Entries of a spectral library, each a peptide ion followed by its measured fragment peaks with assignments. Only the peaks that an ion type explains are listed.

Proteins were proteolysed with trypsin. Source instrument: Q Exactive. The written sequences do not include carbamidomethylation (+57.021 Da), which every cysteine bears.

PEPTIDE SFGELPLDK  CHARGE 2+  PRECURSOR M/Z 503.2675
102.056,14 <imm(E)>;
120.081,681 <imm(F)>;
129.103,122 <y1-H2O>;
130.087,74 <y1-NH3>;
147.113,129 <y1>;
159.077,21 <internal GE-CO>;
183.150,111 <internal LP-CO>;
187.072,49 <internal GE>;
205.098,59 <internal FG>;
207.113,999 <a2>;
211.145,66 <internal LP>;
215.140,19 <internal EL-CO>;
235.109,68 <b2>;
243.135,18 <internal EL>;
262.140,246 <y2>;
300.157,26 <internal GEL>;
326.172,203 <internal PLD>;
334.139,12 <internal FGE>;
375.226,71 <y3>;
397.210,20 <internal GELP>;
439.256,17 <internal LPLD>;
454.265,43 <y4-H2O>;
472.277,512 <y4>;
585.361,93 <y5>;
771.423,193 <y7>
Chance of being right: 99%

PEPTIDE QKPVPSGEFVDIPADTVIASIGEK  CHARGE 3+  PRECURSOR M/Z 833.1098
120.081,465 <b2-H2O++>;
129.102,243 <y1-H2O>;
130.086,50 <y1-NH3>;
147.113,88 <y1>;
169.097,181 <b3-NH3++>;
169.133,101 <internal PV-CO>;
173.128,62 <internal TV-CO>;
187.071,51 <internal GE>;
197.128,72 <internal PV>;
201.123,112 <internal TV>;
219.148,62 <internal FV-CO>;
239.150,178 <b2-H2O>;
240.133,175 <b2-NH3>;
247.144,36 <internal FV>;
258.143,55 <y2-H2O>;
284.123,401 <internal PAD>;
333.175,197 <y3>;
362.169,82 <internal FVD>;
371.155,182 <internal PSGE>;
385.170,201 <internal PADT>;
435.270,65 <b4-H2O>;
436.255,196 <b4-NH3>;
446.259,122 <y4>;
453.280,44 <b4>;
484.238,149 <internal PADTV>;
518.223,145 <internal PSGEF>;
533.291,251 <y5>;
567.275,57 <internal PVPSGE>;
597.320,79 <internal PADTVI>;
604.329,351 <y6>;
617.291,122 <internal PSGEFV>;
717.411,450 <y7>;
805.418,58 <b8-H2O>;
806.405,138 <b8-NH3>;
816.477,114 <y8>;
823.424,102 <b8>;
917.522,153 <y9>;
953.472,124 <b9-NH3>;
970.491,67 <b9>;
1032.553,313 <y10>;
1103.594,132 <y11>;
1166.572,283 <b11-H2O>;
1167.568,294 <b11-NH3>;
1182.633,50 <y12-H2O>;
1184.594,212 <b11>;
1200.641,999 <y12>;
1279.658,45 <b12-H2O>;
1280.652,74 <b12-NH3>;
1297.667,107 <b12>
Chance of being right: 99%